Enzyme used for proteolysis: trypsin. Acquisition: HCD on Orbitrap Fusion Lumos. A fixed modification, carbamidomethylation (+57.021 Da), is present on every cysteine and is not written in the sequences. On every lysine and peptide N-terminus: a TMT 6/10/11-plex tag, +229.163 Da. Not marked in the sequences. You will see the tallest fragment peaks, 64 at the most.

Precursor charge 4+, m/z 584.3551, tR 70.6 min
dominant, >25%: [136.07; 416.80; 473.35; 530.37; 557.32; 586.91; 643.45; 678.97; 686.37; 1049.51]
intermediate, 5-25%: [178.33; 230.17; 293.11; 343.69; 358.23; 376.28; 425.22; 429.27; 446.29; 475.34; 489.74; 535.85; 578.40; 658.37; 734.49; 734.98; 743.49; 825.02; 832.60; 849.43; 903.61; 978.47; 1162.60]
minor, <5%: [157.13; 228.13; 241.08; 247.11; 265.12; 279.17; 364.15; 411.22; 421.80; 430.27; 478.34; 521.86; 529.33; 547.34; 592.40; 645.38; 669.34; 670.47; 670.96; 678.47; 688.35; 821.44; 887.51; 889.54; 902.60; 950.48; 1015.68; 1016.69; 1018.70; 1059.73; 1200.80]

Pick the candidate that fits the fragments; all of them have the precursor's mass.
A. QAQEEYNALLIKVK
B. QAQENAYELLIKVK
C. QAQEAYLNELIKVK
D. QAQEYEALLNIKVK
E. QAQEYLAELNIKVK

The answer is D. Count of matched b and y ions: 13 for A, 11 for B, 11 for C, 21 for D and 17 for E.

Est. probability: 99%
Assignments: imm. Y 136.07, int LN 228.13, intact tag 230.17, int EY-CO 265.12, int EY 293.11, b1 358.23, int YEA 364.15, y1 376.28, y3++ 416.80, b2 429.27, y4++ 473.35, y2 475.34, y5-NH3++ 521.86, a3 529.33, y5++ 530.37, b3 557.32, y6-NH3++ 578.40, y6++ 586.91, y7++ 643.45, a4 658.37, b4-NH3 669.34, y8++ 678.97, b4 686.37, y9-H2O++ 734.49, y9-NH3++ 734.98, y9++ 743.49, a5 821.44, y10++ 825.02, y3 832.60, b5 849.43, y11++ 889.54, a6 950.48, b6 978.47, b7 1049.51, y5 1059.73, b8 1162.60